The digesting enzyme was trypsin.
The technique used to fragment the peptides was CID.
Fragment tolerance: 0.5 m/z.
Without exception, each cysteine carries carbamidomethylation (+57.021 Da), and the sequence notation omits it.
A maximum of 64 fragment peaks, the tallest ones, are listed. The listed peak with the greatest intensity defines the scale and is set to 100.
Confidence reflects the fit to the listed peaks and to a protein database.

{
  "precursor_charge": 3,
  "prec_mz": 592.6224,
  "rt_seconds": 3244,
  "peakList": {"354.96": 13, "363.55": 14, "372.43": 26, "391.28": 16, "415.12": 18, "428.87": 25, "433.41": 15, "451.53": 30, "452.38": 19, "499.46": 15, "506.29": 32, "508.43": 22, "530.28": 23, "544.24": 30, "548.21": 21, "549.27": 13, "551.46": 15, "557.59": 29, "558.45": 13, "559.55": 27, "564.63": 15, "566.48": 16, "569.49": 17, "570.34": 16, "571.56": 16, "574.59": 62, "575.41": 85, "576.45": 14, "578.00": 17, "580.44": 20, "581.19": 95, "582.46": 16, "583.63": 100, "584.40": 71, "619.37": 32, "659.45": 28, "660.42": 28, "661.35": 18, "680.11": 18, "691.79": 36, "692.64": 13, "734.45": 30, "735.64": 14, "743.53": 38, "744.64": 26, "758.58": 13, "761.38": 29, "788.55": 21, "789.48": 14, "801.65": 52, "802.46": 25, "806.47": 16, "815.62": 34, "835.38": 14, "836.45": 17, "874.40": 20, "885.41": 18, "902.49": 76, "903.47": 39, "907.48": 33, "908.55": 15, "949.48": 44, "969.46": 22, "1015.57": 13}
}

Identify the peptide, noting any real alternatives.
SSDKNQTLNEDLFHK
Certainty: secure, 99%

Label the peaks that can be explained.
902.49 is y7, 801.65 is y13^2+, 903.47 is y7 13C, 815.62 is b14^2+, 451.53 is y7^2+, 544.24 is y4, 761.38 is b7, 659.45 is y5, 508.43 is y8^2+, 788.55 is y6, 874.40 is b8, 680.11 is y11^2+, 789.48 is y6 13C, 1015.57 is y8

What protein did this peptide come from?
Uncharacterized protein (A0A8W8IBG4), residues 76 to 90.

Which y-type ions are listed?
y4, y5, y6, y7, y8, y11 and y13.